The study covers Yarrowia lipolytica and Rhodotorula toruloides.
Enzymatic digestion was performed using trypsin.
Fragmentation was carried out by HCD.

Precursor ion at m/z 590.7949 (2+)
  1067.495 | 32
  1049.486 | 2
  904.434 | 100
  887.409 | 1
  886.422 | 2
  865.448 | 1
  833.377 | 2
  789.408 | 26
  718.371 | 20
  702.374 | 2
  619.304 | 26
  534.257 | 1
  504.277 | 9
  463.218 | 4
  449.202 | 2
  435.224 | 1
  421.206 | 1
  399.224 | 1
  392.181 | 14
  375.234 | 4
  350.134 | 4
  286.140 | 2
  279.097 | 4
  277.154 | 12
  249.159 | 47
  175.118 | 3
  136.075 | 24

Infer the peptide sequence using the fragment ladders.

The precursor sits at m/z 590.7949 with charge 2+, so the neutral mass is 1179.575 Da.

Starting from water plus a proton (19.018), the y series reads from the C-terminus:
y1 175.118: +156.100 = R
y3 375.234: +200.116 = a mass that would fit L/I + S, or T + V
y4 504.277: +129.043 = E
y5 619.304: +115.027 = D
y6 718.371: +99.067 = V
y7 789.408: +71.037 = A
y8 904.434: +115.026 = D
y9 1067.495: +163.061 = Y
From the last y ion to the whole peptide (MH+): 113.09 = L/I

b ladder, read from the N-terminal end, beginning with a proton (1.007):
b2 277.154: +276.147 = a mass that would fit L/I + Y
b3 392.181: +115.027 = D
b4 463.218: +71.037 = A

Combined: LYDAVDE[200.116 Da]R. These steps give only the mass of each gap. Read L as L or I.

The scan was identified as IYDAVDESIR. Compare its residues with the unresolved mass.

Gap 200.116 -> SI (200.116)
Whole peptide: calculated 1179.577 Da, measured 1179.575.

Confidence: 0.99
Assignments: 175.118 y1 +R, 375.234 y3 +SI, 504.277 y4 +E, 619.304 y5 +D, 718.371 y6 +V, 789.408 y7 +A, 904.434 y8 +D, 1067.495 y9 +Y, 534.257 y9^2, 277.154 b2 +IY, 392.181 b3 +D, 463.218 b4 +A, 886.422 y8-18, 887.409 y8-17, 1049.486 y9-18, 249.159 a2, 435.224 a4, 279.097 internal YD, 286.140 internal DAV, 350.134 internal YDA, 449.202 internal YDAV, 136.075 imm. Y